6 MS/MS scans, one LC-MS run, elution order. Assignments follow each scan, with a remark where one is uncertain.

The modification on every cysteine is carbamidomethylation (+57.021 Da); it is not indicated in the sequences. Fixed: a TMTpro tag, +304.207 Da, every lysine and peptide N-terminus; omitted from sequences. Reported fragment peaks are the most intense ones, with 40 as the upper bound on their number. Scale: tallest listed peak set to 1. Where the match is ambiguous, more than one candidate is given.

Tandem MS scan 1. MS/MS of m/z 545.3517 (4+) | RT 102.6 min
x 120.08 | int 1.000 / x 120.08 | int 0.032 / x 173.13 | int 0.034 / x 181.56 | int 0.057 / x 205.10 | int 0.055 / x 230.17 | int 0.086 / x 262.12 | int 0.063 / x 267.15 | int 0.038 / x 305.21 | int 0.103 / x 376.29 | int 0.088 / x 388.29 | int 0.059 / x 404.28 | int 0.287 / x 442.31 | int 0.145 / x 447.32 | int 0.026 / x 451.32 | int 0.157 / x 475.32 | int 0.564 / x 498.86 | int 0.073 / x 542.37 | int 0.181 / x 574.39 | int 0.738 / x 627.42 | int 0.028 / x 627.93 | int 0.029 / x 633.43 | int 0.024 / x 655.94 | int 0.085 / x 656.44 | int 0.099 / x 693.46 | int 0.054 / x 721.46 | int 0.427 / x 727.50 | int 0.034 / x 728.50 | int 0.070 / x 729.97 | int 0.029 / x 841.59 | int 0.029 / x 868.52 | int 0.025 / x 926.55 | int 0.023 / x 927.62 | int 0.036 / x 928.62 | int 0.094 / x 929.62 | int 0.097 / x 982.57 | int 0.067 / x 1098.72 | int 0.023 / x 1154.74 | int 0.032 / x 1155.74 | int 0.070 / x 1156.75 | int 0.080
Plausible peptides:
#1 VAVFFGGLSIKK 99%
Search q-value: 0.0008; Protein's organism: Homo sapiens
Ions assigned:
120.08 F immonium
574.39 b3
475.32 b2
721.46 b4
404.28 b1
542.37 y4^2+
451.32 y1
442.31 y2^2+
305.21 cleaved tag
656.44 y7^2+ isotope
376.29 a1
655.94 y7^2+
498.86 y3^2+
982.57 b7
262.12 int(FGG)
205.10 int(FG)
693.46 a4
627.93 y6^2+ isotope
627.42 y6^2+
447.32 a2
868.52 b5
633.43 int(SIK)

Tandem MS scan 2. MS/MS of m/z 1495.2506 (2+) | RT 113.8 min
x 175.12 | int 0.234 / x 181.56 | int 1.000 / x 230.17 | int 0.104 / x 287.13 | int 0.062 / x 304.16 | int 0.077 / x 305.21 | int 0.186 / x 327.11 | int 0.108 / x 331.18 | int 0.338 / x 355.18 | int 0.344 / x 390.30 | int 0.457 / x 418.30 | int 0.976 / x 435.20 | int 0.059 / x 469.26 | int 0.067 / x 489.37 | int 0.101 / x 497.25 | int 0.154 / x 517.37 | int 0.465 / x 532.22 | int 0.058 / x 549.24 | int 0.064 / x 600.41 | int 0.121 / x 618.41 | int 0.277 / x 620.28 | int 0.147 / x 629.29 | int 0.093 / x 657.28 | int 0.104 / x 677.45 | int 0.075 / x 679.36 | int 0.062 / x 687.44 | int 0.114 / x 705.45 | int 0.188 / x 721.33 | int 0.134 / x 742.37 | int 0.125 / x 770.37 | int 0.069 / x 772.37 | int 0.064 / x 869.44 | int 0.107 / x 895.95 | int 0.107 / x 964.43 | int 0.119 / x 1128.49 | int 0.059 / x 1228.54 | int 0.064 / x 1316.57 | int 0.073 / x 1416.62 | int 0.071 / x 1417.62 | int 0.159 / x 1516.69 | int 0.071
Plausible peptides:
#1 NQSLRTSAKS(+79.97)TYGWTANMER 35%
#2 NQS(+79.97)LRTSAKSTYGWTANMER 25%
#3 NQSLRTS(+79.97)AKSTYGWTANMER 25%
#4 NQSLRT(+79.97)SAKSTYGWTANMER 5%
Protein's organism: Homo sapiens
Ions assigned (top candidate):
175.12 y1
305.21 cleaved tag
620.28 y5
721.33 y6
964.43 y8
304.16 y2
1228.54 y10
549.24 y4
287.13 y2-NH3
435.20 y3
532.22 y4-NH3

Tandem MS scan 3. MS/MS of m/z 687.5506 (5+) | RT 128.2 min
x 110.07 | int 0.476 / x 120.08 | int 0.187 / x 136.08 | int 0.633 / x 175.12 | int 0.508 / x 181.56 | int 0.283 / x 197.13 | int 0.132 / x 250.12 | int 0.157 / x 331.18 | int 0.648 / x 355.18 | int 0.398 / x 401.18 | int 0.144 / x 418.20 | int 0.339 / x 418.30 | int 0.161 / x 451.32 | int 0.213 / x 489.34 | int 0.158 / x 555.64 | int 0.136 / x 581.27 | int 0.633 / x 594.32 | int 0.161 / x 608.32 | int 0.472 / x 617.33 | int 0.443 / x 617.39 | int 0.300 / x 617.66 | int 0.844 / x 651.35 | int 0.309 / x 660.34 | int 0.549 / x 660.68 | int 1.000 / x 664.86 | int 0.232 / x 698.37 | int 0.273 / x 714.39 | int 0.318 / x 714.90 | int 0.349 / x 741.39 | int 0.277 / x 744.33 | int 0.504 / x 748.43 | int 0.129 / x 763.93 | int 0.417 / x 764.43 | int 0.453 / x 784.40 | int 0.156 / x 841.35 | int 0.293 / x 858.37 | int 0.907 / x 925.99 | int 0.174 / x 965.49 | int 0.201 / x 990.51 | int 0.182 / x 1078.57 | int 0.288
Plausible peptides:
#1 LAQMCGLHIVVHADELEELINYYQDR 99%
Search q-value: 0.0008; Protein's organism: Homo sapiens
Ions assigned:
660.68 b15^3+ isotope
858.37 y6
617.66 b14^3+ isotope
136.08 Y immonium
581.27 y4
660.34 b15^3+
175.12 y1
744.33 y5
110.07 H immonium
608.32 b8^2+
764.43 b11^2+ isotope
617.33 b14^3+
763.93 b11^2+
714.90 b10^2+ isotope
418.20 y3
714.39 b10^2+
617.39 b3
841.35 y6-NH3
1078.57 b7
664.86 b9^2+
965.49 b6
418.30 b1
489.34 b2
401.18 y3-NH3
748.43 b4

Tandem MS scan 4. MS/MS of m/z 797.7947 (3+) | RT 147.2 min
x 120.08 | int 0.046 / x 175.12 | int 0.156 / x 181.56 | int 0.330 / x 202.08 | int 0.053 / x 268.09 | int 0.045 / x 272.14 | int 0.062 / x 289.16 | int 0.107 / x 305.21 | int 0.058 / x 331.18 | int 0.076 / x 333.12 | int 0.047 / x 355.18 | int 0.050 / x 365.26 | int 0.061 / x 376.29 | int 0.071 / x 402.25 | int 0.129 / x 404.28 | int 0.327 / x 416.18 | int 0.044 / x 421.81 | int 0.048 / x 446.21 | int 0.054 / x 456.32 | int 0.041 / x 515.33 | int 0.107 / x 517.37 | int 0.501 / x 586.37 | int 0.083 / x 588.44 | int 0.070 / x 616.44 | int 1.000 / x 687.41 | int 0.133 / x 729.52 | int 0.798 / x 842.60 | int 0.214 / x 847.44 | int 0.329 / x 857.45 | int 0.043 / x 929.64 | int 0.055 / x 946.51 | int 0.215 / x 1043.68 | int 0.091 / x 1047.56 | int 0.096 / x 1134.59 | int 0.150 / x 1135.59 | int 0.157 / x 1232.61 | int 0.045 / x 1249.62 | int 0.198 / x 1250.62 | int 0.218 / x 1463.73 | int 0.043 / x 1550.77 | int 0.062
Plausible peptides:
#1 VLVLLSGGVDSTVCTALLNR 99%
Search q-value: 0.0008; Protein's organism: Homo sapiens
Ions assigned:
616.44 b3
729.52 b4
517.37 b2
847.44 y7
404.28 b1
1250.62 y11 isotope
946.51 y8
842.60 b5
1249.62 y11
1135.59 y10 isotope
175.12 y1
1134.59 y10
687.41 y6
402.25 y3
289.16 y2
515.33 y4
1047.56 y9
1043.68 b8
586.37 y5
376.29 a1
588.44 a3
272.14 y2-NH3
305.21 cleaved tag
929.64 b6
446.21 int(CTAL)
202.08 int(SGG)
333.12 int(CTA)

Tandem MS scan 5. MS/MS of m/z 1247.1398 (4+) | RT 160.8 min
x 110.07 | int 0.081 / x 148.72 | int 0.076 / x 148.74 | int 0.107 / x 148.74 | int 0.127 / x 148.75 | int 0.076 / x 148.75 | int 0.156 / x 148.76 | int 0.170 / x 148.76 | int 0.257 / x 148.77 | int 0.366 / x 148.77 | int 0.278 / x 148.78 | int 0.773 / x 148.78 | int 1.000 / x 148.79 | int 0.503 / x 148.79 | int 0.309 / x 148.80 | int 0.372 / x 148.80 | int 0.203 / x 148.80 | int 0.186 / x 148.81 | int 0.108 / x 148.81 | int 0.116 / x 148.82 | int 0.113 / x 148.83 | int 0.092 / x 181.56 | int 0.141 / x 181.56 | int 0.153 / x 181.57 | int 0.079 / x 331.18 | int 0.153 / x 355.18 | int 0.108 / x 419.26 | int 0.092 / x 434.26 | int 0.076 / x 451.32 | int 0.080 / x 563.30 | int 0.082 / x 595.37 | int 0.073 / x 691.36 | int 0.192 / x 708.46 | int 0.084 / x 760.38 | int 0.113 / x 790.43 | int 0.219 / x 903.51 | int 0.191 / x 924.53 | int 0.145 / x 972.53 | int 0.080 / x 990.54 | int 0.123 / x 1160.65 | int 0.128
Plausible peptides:
#1 EEQVISLGPQVAEGENVFGVCHIFASFNDTFVHVTDLSGK 90%
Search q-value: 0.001; Protein's organism: Homo sapiens
Ions assigned:
790.43 b4
691.36 b3
903.51 b5
924.53 y6
1160.65 b8
990.54 b6
708.46 y4
563.30 b2
110.07 H immonium
972.53 b6-H2O
451.32 y1
434.26 b1
595.37 y3

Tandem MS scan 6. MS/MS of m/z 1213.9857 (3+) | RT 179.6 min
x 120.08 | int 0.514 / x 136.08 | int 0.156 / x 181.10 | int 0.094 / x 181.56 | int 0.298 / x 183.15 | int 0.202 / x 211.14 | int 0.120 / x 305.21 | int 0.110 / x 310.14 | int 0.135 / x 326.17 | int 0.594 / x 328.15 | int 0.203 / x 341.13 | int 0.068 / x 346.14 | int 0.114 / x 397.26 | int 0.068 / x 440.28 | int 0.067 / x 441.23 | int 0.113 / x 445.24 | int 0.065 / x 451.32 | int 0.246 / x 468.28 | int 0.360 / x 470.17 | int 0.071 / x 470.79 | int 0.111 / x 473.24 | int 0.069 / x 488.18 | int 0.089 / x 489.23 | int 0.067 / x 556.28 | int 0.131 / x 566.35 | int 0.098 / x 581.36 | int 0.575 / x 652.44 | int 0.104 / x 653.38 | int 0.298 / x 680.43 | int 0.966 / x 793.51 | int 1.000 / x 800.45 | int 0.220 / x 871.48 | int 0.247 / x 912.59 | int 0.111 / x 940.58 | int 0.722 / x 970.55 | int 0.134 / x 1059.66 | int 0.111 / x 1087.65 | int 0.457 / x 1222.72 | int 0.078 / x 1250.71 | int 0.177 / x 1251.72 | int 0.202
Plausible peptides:
#1 YLVLFFYPLDFTFVCPTEIVAFSDK 99%
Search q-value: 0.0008; Protein's organism: Homo sapiens
Ions assigned:
793.51 b4
680.43 b3
940.58 b5
326.17 int(PLD)
581.36 b2
120.08 F immonium
1087.65 b6
468.28 b1
653.38 y3
871.48 y5
451.32 y1
800.45 y4
328.15 int(PTE)
183.15 int(PL-CO)
1251.72 b7 isotope
1250.71 b7
136.08 Y immonium
310.14 int(PTE-H2O)
970.55 y6
211.14 int(PL)
441.23 int(PTEI)
912.59 a5
1059.66 a6
305.21 cleaved tag
652.44 a3
566.35 y2
488.18 int(CPTE)
1222.72 a7
473.24 int(PLDF)
489.23 int(YPLD)
440.28 a1

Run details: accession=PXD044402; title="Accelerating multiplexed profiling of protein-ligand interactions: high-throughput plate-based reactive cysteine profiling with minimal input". The specimen is from Homo sapiens. The sample: strain: HEK293T; material: cell lysate; extract: DBIA-labelled cysteine peptides, streptavidin enrichment. The digesting enzyme was trypsin. Which instrument and fragmentation? Orbitrap Eclipse and HCD.